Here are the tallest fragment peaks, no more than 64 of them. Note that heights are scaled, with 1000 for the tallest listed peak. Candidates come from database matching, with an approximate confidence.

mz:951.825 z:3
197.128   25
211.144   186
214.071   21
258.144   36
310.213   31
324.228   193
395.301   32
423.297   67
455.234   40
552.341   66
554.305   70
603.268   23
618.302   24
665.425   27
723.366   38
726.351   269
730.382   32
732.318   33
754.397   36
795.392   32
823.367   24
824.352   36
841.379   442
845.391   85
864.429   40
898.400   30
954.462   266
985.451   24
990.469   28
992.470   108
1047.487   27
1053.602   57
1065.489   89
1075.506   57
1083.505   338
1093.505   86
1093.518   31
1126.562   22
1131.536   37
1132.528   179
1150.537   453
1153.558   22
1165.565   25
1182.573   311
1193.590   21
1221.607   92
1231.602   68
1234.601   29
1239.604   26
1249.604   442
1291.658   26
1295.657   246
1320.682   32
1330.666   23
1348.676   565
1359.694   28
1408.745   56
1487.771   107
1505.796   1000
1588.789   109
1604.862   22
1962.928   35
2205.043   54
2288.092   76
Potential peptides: no reliable match

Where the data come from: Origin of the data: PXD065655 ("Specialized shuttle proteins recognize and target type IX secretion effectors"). The biological source of the sample is Flavobacterium johnsoniae. The sample: strain: CJ1827 (streptomycin-resistant derivative of ATCC 17061); material: cell lysate; medium: Casitone Yeast Extract (CYE); extract: anti-GFP co-immunoprecipitation after DSSO cross-linking. Proteolysis was carried out with trypsin. Measured on Q Exactive Plus. Charge deconvolution was applied to those fragments whose charge was readable.